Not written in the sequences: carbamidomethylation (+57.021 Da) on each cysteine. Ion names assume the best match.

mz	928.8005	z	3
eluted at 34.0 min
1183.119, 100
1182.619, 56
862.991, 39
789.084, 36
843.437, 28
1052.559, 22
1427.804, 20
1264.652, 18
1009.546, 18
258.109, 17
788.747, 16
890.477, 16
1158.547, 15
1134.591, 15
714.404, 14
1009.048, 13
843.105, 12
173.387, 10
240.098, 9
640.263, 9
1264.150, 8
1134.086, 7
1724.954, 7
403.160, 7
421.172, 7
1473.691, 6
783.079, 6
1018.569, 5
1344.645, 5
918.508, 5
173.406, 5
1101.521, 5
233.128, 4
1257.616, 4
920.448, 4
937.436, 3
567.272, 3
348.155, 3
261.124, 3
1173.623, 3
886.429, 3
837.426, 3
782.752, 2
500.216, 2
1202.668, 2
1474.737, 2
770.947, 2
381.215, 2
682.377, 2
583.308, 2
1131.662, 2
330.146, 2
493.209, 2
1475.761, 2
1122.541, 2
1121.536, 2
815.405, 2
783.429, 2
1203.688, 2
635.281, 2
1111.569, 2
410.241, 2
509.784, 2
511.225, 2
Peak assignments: 233.128 -> int. YP-CO | 240.098 -> b2-H2O | 258.109 -> b2 | 261.124 -> int. YP | 330.146 -> int. PYS-H2O | 348.155 -> int. PYS | 403.160 -> b3-H2O | 410.241 -> int. PGAAI | 421.172 -> b3 | 500.216 -> b4-H2O | 509.784 -> y8++ | 640.263 -> int. PYSYE | 714.404 -> y13++ | 770.947 -> y14++ | 788.747 -> y21+++ | 789.084 -> y21+++ M+1 | 843.105 -> y22+++ | 843.437 -> y22+++ M+1 | 862.991 -> y16++ | 890.477 -> y7 | 918.508 -> y17-H2O++ | 1009.048 -> y18++ | 1009.546 -> y18++ M+1 | 1018.569 -> y8 | 1052.559 -> y19++ | 1131.662 -> y9 | 1134.086 -> y20++ | 1134.591 -> y20++ M+1 | 1173.623 -> y21-H2O++ | 1182.619 -> y21++ | 1183.119 -> y21++ M+1 | 1264.150 -> y22++ | 1264.652 -> y22++ M+1 | 1427.804 -> y13 | 1724.954 -> y16
Interpretation: EQYPYSYEPSLPGAAIKPQYVVER
Confidence: very strong
Modifications: none
Calculated mass: 2783.3806 Da
Mass error: -0.4 ppm
Matched intensity: 84%
Bonds covered: 11 of 23
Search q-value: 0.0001
Protein's organism: Ferrimicrobium acidiphilum
Residues the ladder does not order: E1-Q2, Y7-E8, P9-S10, P12-A15, P18-R24

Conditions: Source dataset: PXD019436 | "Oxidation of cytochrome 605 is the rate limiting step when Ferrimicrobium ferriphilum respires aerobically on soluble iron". Species sampled: Ferrimicrobium acidiphilum DSM 19497. Sample conditions: run type: fraction series; strain: DSM 19497; material: cells; fraction: basic reverse phase fraction 10. The digestion used trypsin. The fragmentation method was HCD, and the measurements were made on Orbitrap Fusion.